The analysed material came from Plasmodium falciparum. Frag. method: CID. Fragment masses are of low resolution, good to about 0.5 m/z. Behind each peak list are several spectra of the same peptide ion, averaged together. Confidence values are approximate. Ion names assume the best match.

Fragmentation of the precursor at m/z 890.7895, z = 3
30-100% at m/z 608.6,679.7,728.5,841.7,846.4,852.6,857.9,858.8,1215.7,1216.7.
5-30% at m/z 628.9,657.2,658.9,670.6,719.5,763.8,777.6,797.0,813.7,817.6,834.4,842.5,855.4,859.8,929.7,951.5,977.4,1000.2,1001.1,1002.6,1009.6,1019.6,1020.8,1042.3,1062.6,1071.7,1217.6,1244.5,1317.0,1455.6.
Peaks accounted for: 834.4 -> y7+, 1019.6 -> y9+ +NA, 1215.7 -> y11+ +PV, 608.6 -> y11++, 658.9 -> y12++ +T, 846.4 -> y15++ +FNL, 929.7 -> y16++ +S[+79.9663], 1455.6 -> b12+, 728.5 -> b12++, 628.9 -> b11-H3PO4++, 679.7 -> b12-H3PO4++, 719.5 -> b12-H2O++, 857.9 -> precursor-H3PO4+++, 1020.8 -> y9+ isotope, 1216.7 -> y11+ isotope
Sequences that fit: {"AKNEKLES[+79.9663]FNLTPVNAQFIDAIK": "moderate, 80%", "AKNEKLESFNLT[+79.9663]PVNAQFIDAIK": "very low, 10%"}